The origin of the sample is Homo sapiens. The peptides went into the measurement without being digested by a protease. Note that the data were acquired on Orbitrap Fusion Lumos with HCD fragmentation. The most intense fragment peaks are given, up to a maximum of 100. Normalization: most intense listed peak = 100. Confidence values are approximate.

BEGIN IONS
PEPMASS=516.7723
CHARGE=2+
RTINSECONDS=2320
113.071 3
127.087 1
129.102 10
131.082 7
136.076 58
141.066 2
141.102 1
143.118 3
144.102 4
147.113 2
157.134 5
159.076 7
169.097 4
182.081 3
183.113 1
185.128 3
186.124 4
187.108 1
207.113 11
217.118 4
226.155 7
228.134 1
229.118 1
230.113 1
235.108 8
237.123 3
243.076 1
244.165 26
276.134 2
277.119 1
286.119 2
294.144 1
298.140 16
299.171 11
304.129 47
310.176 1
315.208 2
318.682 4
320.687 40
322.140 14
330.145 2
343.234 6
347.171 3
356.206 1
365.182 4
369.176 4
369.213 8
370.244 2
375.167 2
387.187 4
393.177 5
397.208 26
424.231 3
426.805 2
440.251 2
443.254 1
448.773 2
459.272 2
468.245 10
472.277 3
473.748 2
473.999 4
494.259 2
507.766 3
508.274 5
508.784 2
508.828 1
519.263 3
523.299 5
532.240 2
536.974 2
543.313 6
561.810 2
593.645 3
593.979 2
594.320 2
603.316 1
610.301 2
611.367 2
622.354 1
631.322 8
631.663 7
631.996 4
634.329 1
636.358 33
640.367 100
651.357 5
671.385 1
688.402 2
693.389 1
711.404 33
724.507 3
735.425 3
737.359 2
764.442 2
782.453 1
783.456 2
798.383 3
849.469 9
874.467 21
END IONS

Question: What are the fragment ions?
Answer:
640.367 → y6
136.076 → immonium Y
304.129 → b3-H2O
320.687 → y6++
711.404 → y7
244.165 → y2
397.208 → int(PAEV)
874.467 → y8
298.140 → int(PAE)
322.140 → b3
207.113 → int(YA-CO)
129.102 → y1-H2O
235.108 → int(YA)
226.155 → y2-H2O
131.082 → a2
159.076 → b2
343.234 → y3
543.313 → y5
393.177 → b4
169.097 → int(AP)
365.182 → a4
369.176 → int(APAE)
472.277 → y4
507.766 → precursor-H2O++
147.113 → y1
375.167 → b4-H2O
141.066 → b2-H2O
494.259 → int(PAEVP)
141.102 → int(AP-CO)
356.206 → y7++
622.354 → y6-H2O
693.389 → y7-H2O
294.144 → a3
229.118 → int(EV)

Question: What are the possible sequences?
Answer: GTYAPAEVPK
Estimated confidence: very strong, 99%
Next best: n/a